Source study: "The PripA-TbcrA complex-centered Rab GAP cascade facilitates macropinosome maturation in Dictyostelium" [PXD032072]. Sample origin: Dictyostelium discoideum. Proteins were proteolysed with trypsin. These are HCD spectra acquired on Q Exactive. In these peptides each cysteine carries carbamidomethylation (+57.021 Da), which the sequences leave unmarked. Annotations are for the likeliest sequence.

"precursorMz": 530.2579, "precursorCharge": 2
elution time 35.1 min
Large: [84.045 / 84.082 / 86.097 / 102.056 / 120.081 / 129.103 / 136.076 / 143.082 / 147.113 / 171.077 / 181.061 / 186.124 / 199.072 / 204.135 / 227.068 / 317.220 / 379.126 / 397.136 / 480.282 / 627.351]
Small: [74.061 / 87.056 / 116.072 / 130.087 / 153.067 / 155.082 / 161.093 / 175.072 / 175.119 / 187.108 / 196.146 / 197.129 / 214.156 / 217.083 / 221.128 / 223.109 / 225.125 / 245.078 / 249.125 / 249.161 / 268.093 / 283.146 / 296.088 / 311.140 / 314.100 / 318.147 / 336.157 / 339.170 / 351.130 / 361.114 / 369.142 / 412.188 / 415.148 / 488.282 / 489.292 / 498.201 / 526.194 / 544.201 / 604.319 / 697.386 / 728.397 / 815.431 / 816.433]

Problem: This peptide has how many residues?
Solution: 9 residues in total.

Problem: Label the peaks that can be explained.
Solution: 147.113 [y1 +K] | 204.135 [y2 +G] | 317.220 [y3 +L] | 480.282 [y4 +Y] | 627.351 [y5 +F] | 728.397 [y6 +T] | 815.431 [y7 +S] | 245.078 [b2 +ED] | 129.103 [y1-18] | 130.087 [y1-17] | 186.124 [y2-18] | 187.108 [y2-17] | 227.068 [b2-18] | 314.100 [b3-18] | 415.148 [b4-18] | 102.056 [a1] | 217.083 [a2] | 221.128 [internal-TF-28] | 249.125 [internal-TF] | 283.146 [internal-FY-28] | 311.140 [internal-FY] | 318.147 [internal-STF-18] | 336.157 [internal-STF] | 412.188 [internal-TFY] | 74.061 [imm T] | 84.045 [imm E-18] | 84.082 [imm K-17] | 86.097 [imm L/I] | 120.081 [imm F] | 136.076 [imm Y]

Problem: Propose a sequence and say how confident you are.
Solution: EDSTFYLGK
Posterior probability: 0.99

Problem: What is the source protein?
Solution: Large ribosomal subunit protein eL33 (rpl35a, Q55BN7), residues 36 to 44.

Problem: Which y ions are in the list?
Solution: y1, y2, y3, y4, y5, y6 and y7.